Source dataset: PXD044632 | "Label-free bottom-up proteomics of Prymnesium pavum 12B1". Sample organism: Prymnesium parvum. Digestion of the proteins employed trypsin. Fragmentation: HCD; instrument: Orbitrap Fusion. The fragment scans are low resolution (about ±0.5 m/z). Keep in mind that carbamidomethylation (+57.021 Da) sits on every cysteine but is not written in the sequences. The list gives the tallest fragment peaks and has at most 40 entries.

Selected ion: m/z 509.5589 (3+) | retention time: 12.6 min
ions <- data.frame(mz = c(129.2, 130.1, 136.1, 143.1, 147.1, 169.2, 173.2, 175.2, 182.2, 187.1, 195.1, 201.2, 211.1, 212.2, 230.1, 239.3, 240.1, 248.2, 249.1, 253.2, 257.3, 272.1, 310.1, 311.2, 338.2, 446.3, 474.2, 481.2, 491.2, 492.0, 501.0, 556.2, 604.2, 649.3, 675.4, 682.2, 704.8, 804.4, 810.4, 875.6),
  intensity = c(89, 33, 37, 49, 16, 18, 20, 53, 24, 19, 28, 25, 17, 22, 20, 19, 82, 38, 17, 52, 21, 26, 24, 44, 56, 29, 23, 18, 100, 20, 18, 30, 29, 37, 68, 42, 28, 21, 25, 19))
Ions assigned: 175.2 [y1], 338.2 [y2], 682.2 [y5], 810.4 [y6], 556.2 [y9++], 649.3 [y11++], 230.1 [b2], 212.2 [b2-H2O], 136.1 [immonium Y]
Sequences that fit:
1. TQGEDGEKNTEYR	high
Mods: none
Monoisotopic mass: 1525.6645 Da
Bond coverage: 6 of 12
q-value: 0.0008
Source protein: Coatomer subunit beta (AB1Y20_001999, A0AB34JA88)
Position in protein: 363-375
Species: Prymnesium parvum
Observed mass: 1525.655 Da
Stretches of unproven order: T1-Q2, G3-E4, D5-E7, N9-E11